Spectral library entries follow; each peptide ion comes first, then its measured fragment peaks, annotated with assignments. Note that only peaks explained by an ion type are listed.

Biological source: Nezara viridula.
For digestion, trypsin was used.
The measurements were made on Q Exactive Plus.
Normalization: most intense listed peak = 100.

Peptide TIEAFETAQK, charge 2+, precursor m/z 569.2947
84.045:2 = E-H2O immonium
84.081:2 = K-NH3 immonium
86.097:8 = L/I immonium
101.071:6 = Q immonium
102.055:4 = E immonium
120.081:5 = F immonium
129.102:5 = y1-H2O
147.113:3 = y1
187.144:100 = a2
197.128:4 = b2-H2O
215.139:24 = b2
257.161:2 = y2-H2O
258.144:4 = y2-NH3
275.171:4 = y2
277.118:2 = int FE
344.181:5 = b3
346.208:4 = y3
447.257:8 = y4
576.299:6 = y5
723.366:10 = y6
794.404:13 = y7
905.436:6 = y8-H2O
923.446:34 = y8
Certainty: 0.99

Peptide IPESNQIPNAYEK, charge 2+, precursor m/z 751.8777
129.102:12 = y1-H2O
130.086:9 = y1-NH3
136.076:7 = Y immonium
147.113:22 = y1
183.149:10 = a2
199.107:9 = int PE-CO
211.144:9 = b2
227.102:21 = int PE
258.145:11 = y2-H2O
276.155:11 = y2
283.140:7 = int PNA
314.135:5 = int PES
340.186:8 = b3
427.219:4 = b4
428.178:7 = int PESN
439.219:9 = y3
510.255:7 = y4
556.235:12 = int PESNQ
575.248:8 = int PNAYE
652.299:10 = b6-NH3
669.319:29 = b6
686.331:10 = y12-H2O 2+
686.823:13 = y12-NH3 2+
695.334:90 = y12 2+
721.351:100 = y6
782.402:16 = b7
834.433:15 = y7
1076.529:7 = y9
1163.569:27 = y10
1292.613:19 = y11
Certainty: 0.99

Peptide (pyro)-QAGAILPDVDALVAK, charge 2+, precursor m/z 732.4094
129.101:2 = y1-H2O
147.113:2 = y1
218.149:2 = y2
283.140:28 = a4
311.134:81 = b4
317.220:3 = y3
396.224:51 = a5
399.221:2 = int VDAL
424.218:65 = b5
427.179:6 = int PDVD
430.299:3 = y4
464.262:12 = y9 2+
498.217:4 = int PDVDA
501.337:3 = y5
537.300:4 = b6
611.303:17 = int PDVDAL
616.362:3 = y6
715.432:4 = y7
830.451:2 = y8
927.511:100 = y9
1040.594:31 = y10
Certainty: 0.99